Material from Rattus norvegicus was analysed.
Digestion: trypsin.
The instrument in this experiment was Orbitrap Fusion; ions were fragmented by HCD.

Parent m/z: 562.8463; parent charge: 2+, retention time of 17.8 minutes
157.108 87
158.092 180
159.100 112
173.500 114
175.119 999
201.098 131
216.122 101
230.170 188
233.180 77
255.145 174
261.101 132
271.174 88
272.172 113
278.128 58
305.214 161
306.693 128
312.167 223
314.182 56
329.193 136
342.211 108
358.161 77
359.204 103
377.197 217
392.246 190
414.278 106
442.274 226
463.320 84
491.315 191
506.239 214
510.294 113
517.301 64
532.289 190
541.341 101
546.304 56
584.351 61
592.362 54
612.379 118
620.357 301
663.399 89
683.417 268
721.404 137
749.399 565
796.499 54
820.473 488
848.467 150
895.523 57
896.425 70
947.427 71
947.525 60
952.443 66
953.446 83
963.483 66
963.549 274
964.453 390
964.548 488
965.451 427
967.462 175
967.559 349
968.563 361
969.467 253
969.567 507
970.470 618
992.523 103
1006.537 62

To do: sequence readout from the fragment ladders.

A neutral mass of 1123.678 Da follows from the precursor at m/z 562.8463 with charge 2+.

From a start of water plus a proton (19.018), the y ions read from the C-terminal end:
y1 175.119: +156.101 = R
y2 272.172: +97.053 = P
y3 329.193: +57.021 = G
y ion 584.351: +255.158 = perhaps R + V (order unknown)
Spacing between the final y ion and MH+: 540.33 = perhaps H + V, after taking off the terminal +304.21 (order unknown)

Start at 1.007 (a proton) and follow the b series from the N-terminus:
b1 442.274: +441.267 = H with the terminal +304.21
b2 541.341: +99.067 = V
b3 612.379: +71.038 = A
b4 683.417: +71.038 = A
b5 796.499: +113.082 = L/I
Whole peptide (MH+, less water) minus the last b ion: 310.18 = an open gap

Match = [TMTpro]-HVAAIGPR, mass (calc.) = 1123.679 Da. These steps cannot tell L from I.

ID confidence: 99%
Annotation:
* 157.108 = y1-H2O
* 158.092 = y1-NH3
* 175.119 = y1
* 255.145 = y2-NH3
* 272.172 = y2
* 305.214 = cleaved tag
* 312.167 = y3-NH3
* 329.193 = y3
* 342.211 = b4(2+)
* 414.278 = a1
* 442.274 = b1
* 541.341 = b2
* 584.351 = y6
* 612.379 = b3
* 683.417 = b4
* 796.499 = b5